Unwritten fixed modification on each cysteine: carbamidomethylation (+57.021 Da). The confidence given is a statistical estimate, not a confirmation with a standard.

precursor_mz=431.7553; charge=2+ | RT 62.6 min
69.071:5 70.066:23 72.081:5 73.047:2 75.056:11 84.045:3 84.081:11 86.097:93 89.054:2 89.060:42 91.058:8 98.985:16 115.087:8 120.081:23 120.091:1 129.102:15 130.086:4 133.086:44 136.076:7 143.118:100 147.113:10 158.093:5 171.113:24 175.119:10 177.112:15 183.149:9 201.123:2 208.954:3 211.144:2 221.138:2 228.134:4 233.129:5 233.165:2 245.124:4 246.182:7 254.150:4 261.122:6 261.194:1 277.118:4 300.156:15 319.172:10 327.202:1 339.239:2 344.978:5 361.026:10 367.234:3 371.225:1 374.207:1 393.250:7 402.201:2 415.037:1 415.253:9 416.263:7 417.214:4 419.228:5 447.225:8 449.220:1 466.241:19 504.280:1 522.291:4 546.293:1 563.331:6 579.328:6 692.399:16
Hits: {"GIGLEFVK": "98%"}
Chemical formula: C41H67N9O11
Calculated monoisotopic mass: 861.4960 Da
Intensity explained: 48%
Bond coverage: 6 of 7
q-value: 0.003
Measured neutral mass: 861.496 Da
Order taken from the database: G1-I2
Peak labels: a2+ 143.118 | imm. L/I 86.097 | b2+ 171.113 | imm. F 120.081 | y6+ 692.399 | y1-H2O+ 129.102 | imm. K-NH3 84.081 | y1+ 147.113 | y2+ 246.182 | y3+ 393.250 | imm. V 72.081 | EF internal 277.118 | y1-NH3+ 130.086 | y4+ 522.291 | b3+ 228.134 | imm. E-H2O 84.045 | y4-H2O+ 504.280
Apparently also in the isolation window: ADLFAGIR, 2+, precursor 431.74. Ions: y1+ 175.119 | b3+ 300.156 | y4+ 416.263 | b4+ 447.225 | y5+ 563.331

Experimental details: Sample from Dreissena polymorpha. The protein sample was treated with trypsin for digestion. The instrument used was Q Exactive HF.